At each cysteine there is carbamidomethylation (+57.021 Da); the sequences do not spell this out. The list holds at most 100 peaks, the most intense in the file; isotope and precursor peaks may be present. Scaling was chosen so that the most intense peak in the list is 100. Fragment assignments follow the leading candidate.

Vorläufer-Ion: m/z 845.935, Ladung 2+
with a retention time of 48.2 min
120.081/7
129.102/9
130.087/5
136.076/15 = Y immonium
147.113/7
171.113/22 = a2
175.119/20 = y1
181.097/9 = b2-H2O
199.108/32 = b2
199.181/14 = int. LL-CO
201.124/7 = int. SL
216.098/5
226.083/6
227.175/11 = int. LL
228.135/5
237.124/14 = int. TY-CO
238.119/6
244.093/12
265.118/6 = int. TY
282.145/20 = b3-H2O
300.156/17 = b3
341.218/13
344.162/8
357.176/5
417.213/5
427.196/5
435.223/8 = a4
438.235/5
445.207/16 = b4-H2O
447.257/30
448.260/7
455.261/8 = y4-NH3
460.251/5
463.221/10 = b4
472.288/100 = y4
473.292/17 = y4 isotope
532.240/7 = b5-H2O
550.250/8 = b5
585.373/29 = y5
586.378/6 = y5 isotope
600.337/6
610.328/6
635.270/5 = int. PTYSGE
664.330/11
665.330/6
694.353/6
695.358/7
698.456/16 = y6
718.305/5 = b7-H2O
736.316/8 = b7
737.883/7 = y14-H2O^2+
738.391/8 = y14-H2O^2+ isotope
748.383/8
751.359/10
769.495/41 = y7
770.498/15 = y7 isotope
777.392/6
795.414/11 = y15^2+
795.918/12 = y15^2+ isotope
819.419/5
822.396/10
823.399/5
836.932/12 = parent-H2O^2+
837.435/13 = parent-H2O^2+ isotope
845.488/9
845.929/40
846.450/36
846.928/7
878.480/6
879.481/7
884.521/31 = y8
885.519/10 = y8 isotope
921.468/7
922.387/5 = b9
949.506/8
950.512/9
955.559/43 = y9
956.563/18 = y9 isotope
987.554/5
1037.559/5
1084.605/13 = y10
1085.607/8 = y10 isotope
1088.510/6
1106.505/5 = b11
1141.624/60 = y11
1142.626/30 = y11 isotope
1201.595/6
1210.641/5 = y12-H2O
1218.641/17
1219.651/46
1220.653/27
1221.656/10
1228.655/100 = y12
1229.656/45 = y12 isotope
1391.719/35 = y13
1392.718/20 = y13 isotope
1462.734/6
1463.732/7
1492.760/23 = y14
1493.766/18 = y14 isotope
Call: TPTYSGEADALLPSLR (secure)
Mods: none | Chemical formula: C74H119N19O26 | Theoretical neutral mass: 1689.8574 Da | Intensity explained: 67% | Backbone bonds with an ion: 13 of 15 | Species: Homo sapiens

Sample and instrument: The sample was obtained from Homo sapiens. The experiment used HCD for fragmentation.